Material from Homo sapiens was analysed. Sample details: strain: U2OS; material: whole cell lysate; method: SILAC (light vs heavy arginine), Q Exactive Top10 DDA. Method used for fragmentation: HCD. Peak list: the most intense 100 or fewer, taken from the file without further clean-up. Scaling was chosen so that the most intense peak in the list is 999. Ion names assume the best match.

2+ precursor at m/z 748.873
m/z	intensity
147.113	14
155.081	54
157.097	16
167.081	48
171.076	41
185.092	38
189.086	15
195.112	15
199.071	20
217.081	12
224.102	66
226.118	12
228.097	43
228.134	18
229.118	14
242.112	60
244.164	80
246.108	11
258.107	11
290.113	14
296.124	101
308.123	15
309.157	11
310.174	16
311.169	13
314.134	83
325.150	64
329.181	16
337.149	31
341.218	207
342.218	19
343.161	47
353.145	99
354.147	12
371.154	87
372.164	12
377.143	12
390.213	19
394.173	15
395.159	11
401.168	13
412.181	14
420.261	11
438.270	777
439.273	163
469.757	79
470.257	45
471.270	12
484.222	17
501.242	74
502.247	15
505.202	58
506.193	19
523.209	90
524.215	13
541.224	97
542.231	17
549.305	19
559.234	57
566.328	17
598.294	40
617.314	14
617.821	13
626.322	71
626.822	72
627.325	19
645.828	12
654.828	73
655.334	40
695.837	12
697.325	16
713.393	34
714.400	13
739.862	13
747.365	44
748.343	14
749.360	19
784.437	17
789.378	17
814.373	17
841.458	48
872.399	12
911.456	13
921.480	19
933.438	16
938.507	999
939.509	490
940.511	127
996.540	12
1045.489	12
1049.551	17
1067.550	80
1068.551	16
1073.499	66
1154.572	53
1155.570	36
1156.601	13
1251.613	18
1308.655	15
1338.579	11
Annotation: 147.113 y1+ | 155.081 int. GP | 157.097 int. PS-CO | 167.081 int. PS-H2O | 171.076 b2-H2O+ | 185.092 int. PS | 189.086 b2+ | 195.112 int. PP | 199.071 int. SE-H2O | 217.081 int. SE | 224.102 int. GPS-H2O | 226.118 int. QP | 228.097 b3-H2O+ | 242.112 int. GPS | 244.164 y2+ | 246.108 b3+ | 296.124 int. PSE-H2O | 314.134 int. PSE | 325.150 b4-H2O+ | 341.218 y3+ | 342.218 y3+ isotope | 343.161 b4+ | 371.154 int. GPSE | 412.181 b5-H2O+ | 420.261 y4-H2O+ | 438.270 y4+ | 439.273 y4+ isotope | 469.757 y9++ | 470.257 y9++ isotope | 501.242 int. PGAFQ | 502.247 int. PGAFQ isotope | 541.224 b6-H2O+ | 542.231 b6-H2O+ isotope | 549.305 y5-NH3+ | 559.234 b6+ | 566.328 y5+ | 598.294 int. PGAFQP | 617.314 y12-H2O++ | 617.821 y12-H2O++ isotope | 626.322 y12++ | 626.822 y12++ isotope | 627.325 y12++ 2nd isotope | 645.828 y13-H2O++ | 654.828 y13++ | 655.334 y13++ isotope | 713.393 y6+ | 714.400 y6+ isotope | 739.862 prec-H2O++ | 784.437 y7+ | 841.458 y8+ | 921.480 y9-NH3+ | 938.507 y9+ | 939.509 y9+ isotope | 940.511 y9+ 2nd isotope | 1049.551 y10-H2O+ | 1067.550 y10+ | 1068.551 y10+ isotope | 1154.572 y11+ | 1155.570 y11+ isotope | 1308.655 y13+
Candidate peptides: {"STGPSEPGAFQPPPK": "99%"}
Modifications: none
Share of listed intensity explained: 85%
Bond coverage: 13 of 14
Protein match: Large ribosomal subunit protein bL19m (MRPL19, P49406)
Protein positions: 45-59
Taxon: Homo sapiens